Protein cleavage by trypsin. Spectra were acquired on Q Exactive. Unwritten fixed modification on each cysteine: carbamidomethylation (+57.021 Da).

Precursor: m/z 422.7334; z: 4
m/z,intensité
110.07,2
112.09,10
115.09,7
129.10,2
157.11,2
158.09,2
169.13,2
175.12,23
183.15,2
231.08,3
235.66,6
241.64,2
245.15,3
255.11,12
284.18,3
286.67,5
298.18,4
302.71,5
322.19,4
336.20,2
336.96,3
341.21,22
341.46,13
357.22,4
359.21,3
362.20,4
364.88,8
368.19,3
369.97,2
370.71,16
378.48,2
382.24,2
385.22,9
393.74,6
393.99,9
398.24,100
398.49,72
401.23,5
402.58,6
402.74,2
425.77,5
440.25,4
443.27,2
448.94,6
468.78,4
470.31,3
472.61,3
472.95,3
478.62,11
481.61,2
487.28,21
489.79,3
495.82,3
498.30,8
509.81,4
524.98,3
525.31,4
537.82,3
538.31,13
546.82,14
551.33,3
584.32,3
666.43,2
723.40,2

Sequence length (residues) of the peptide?
14 residues long.

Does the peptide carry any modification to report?
Yes, phosphorylation on T10.

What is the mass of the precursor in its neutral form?
1686.904 Da, the result of (m/z minus 1.00728) times 4.

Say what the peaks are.
398.24	precursor-98^4
398.49	precursor-98^4+i
175.12	y1
487.28	y12^3
370.71	y7-98^2
546.82	y10-98^2
112.09	immonium R-17
385.22	b3
498.30	b4
425.77	b7^2
401.23	y3-17
286.67	y5-98^2
357.22	a3
298.18	b5^2
322.19	y6-98^2
509.81	b9^2
284.18	b7^3
245.15	y4^2
368.19	b3-17
551.33	b10-98^2
470.31	a4
157.11	y1-18
158.09	y1-17

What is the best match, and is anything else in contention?
LDRIPVRPAT(ph)ASRR
Est. probability: 0.95

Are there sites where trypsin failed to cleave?
No cut occurred after R3 and R13, so the count is 2.

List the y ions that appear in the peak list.
y1, y4 and y12.

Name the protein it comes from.
Plasma membrane phosphatase required for sodium stress response (NCU08380, V5IR54), residues 93 to 106.